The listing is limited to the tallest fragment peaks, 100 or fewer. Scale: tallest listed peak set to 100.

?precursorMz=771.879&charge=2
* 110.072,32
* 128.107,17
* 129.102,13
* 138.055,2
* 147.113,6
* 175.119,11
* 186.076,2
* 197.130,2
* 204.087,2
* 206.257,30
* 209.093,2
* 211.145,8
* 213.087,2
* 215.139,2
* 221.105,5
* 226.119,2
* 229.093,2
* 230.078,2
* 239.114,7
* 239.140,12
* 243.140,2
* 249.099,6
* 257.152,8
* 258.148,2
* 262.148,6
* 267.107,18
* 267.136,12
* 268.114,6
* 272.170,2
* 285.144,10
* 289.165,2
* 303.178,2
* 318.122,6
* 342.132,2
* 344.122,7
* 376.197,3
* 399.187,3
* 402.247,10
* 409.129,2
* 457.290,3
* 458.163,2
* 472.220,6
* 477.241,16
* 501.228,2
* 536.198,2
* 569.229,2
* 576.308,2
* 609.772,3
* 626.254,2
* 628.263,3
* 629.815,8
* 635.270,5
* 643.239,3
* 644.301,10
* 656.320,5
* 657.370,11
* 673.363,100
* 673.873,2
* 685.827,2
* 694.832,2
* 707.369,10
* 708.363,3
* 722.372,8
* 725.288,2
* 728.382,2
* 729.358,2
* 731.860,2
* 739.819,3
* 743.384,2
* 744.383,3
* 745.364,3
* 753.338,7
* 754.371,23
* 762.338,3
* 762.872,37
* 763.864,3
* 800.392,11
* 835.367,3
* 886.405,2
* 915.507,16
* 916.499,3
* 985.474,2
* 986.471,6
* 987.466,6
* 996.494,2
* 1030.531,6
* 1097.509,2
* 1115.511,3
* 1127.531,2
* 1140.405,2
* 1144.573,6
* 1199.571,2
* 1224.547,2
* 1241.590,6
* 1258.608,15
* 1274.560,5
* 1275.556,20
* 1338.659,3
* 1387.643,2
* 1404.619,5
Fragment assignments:
175.12	y1
262.15	y2
376.20	y3
477.24	y4
576.31	y5
673.36	y6
915.51	y8
1030.53	y9
1144.57	y10
1258.61	y11
629.82	y11^2
1387.64	y12
285.14	b2
399.19	b3
628.26	b5
1127.53	y10-NH3
1241.59	y11-NH3
685.83	y12-NH3^2
267.14	b2-H2O
128.11	a1
257.15	a2
762.87	parent-H2O^2
197.13	int. PV
229.09	int. NN
230.08	int. ND
344.12	int. NND
458.16	int. NNDN
Best hit: [+42.0106]-LENNDNKPVTNSR - confident, 99%
Modifications: acetylation on the N-terminus
Elemental formula: C62H103N21O25
Calculated monoisotopic mass: 1541.7434 Da
Bonds covered: 11 of 12
Precursor neutral mass: 1541.743 Da

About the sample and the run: The biological material was derived from Homo sapiens. Recorded for this sample: strain: OVISE; material: cultured cells; genotype: ARID1A mutant with tet-inducible wild-type ARID1A; treatment: doxycycline (ARID1A induction); dose: 1 µg/ml; time: 96 h; medium: RPMI 1640 with 10% fetal calf serum. Digestion enzyme: trypsin. The data were collected using HCD fragmentation.